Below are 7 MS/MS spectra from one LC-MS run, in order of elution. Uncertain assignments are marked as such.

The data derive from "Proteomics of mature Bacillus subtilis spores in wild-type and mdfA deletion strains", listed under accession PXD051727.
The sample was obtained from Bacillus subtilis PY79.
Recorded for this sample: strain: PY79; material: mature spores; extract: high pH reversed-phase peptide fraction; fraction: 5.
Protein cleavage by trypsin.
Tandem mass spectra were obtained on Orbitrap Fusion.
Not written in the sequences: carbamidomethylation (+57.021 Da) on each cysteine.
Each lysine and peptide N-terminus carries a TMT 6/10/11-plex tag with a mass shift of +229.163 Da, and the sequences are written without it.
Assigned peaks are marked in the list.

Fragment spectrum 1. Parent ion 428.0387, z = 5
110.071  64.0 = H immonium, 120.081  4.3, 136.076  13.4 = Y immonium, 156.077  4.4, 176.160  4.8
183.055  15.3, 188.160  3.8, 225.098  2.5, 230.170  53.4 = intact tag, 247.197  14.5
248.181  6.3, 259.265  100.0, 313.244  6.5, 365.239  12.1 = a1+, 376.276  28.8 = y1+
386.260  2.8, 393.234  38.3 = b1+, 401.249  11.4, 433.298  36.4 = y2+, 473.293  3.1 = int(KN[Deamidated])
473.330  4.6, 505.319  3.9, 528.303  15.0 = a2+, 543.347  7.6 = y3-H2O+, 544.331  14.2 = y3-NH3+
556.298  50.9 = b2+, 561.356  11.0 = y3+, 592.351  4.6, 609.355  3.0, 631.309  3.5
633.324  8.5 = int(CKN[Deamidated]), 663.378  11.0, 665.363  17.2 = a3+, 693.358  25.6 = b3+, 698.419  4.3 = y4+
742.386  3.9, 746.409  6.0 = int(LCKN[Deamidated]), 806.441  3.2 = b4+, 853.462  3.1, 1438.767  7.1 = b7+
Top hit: YYHLCKN[Deamidated]HQGK (90%)
Mass error: +0.8 ppm
Share of listed intensity explained: 66%
Species: Bacillus subtilis
Order taken from the database: C5-N7

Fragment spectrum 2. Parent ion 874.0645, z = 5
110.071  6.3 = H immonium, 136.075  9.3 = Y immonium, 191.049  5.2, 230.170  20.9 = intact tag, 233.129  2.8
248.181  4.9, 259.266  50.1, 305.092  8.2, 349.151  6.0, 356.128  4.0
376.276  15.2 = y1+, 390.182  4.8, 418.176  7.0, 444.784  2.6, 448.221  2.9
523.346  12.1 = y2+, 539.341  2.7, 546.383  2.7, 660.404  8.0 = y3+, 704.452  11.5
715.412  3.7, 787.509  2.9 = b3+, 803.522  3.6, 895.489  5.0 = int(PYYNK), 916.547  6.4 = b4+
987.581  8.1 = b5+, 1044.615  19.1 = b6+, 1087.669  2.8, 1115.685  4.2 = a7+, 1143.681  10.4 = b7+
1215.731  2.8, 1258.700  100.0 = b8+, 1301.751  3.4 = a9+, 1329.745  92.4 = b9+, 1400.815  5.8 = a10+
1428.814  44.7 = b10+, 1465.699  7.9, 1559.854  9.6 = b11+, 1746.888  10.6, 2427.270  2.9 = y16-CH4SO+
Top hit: KAEEAGVDAVMLVTPYYNKPSQEGM[Oxidation]YQHFK selected as M+3 (60%); KAEEAGVDAVMLVTPYYN[Deamidated]KPSQEGM[Oxidation]YQHFK selected as M+2 (15%); none of these (25%)

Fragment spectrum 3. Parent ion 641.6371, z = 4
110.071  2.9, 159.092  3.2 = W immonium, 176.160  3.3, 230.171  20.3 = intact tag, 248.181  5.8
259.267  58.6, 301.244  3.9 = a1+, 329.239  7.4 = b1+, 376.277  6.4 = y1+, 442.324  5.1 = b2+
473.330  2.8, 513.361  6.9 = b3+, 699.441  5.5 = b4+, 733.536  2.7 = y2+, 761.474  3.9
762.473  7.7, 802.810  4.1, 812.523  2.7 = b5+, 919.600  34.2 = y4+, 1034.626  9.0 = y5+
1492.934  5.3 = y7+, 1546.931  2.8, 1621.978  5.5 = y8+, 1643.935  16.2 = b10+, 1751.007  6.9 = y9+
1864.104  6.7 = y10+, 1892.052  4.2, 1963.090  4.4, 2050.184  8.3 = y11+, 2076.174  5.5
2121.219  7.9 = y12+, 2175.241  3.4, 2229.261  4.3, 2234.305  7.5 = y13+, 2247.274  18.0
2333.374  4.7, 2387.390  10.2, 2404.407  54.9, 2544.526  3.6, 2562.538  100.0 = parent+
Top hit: VIAWLEETKN[Deamidated]GEKK selected as M+1 (90%)
Share of listed intensity explained: 57%
Species: Bacillus subtilis
Order taken from the database: T8-K9, G11-E12

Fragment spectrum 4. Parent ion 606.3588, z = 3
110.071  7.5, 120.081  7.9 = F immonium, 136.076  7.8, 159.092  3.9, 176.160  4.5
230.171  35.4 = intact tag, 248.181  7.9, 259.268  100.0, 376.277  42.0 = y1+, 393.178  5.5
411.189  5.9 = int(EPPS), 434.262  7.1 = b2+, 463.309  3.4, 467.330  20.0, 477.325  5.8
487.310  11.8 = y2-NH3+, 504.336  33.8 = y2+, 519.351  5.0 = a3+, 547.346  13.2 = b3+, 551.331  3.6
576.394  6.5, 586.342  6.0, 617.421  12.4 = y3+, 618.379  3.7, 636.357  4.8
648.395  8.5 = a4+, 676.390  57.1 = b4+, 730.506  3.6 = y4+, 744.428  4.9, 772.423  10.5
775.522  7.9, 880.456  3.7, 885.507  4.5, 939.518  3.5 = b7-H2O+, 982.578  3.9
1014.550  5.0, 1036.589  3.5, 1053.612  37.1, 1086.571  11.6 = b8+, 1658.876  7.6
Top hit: FGLEPPSELIQK selected as M+1 (99%)
Share of listed intensity explained: 48%
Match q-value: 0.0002
Species: Bacillus subtilis
Order taken from the database: F1-G2, P5-E8

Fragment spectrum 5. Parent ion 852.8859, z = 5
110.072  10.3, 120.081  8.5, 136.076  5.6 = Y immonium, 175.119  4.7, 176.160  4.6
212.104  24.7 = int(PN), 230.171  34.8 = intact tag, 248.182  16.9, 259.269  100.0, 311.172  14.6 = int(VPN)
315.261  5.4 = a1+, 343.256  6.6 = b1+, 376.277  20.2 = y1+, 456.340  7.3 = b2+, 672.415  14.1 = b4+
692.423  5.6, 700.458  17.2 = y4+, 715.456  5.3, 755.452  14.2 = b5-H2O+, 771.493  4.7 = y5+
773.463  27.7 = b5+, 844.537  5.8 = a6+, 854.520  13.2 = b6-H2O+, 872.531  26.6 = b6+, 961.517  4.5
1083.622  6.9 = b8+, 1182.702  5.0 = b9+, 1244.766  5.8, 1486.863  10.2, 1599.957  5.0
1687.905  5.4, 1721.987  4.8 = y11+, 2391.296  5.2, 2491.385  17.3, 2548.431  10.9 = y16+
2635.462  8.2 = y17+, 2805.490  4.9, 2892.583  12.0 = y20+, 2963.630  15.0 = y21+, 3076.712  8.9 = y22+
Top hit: LLSETVPNVIAGSISPEKQDEEKATYAPNIK selected as M+2 (98%)
Share of listed intensity explained: 59%
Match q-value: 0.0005
Species: Bacillus subtilis
Order taken from the database: S3-E4, P7-N8, G12-I14, P16-D20, E21-Y26, P28-I30

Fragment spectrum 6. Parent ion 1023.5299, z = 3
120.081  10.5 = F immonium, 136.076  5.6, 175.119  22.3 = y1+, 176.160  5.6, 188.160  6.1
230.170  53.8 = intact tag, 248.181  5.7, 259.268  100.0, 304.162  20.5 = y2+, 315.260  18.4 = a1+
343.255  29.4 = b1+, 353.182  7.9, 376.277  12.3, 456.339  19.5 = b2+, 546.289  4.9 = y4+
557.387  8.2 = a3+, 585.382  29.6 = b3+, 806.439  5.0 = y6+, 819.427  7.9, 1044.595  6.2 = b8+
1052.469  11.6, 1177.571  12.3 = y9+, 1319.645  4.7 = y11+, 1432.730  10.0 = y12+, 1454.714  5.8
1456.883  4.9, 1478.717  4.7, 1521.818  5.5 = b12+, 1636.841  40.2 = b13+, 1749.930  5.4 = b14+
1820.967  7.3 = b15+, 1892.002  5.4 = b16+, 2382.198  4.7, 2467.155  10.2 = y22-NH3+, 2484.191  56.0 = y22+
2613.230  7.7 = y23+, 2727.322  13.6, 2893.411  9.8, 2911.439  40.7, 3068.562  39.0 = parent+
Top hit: LLEPTFGGVNLEDIAAPNCFIIEER with a sodium ion in place of a proton (+21.982 Da); the site is not settled (90%)
Species: Bacillus subtilis

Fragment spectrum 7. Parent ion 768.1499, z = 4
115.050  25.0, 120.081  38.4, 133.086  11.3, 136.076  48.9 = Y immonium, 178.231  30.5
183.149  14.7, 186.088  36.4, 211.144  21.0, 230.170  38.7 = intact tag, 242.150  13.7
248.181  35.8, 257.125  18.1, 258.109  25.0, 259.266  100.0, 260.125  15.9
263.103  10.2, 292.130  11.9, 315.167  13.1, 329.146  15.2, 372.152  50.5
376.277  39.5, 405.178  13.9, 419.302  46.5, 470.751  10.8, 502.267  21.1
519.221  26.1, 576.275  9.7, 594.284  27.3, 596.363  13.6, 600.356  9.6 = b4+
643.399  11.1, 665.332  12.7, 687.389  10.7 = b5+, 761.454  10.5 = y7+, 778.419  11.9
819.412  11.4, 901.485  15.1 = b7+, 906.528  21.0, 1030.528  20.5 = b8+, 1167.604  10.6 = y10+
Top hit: GAEISVDEVAEMLNTINYEVVSTLSR selected as M+1 (60%); none of these (40%)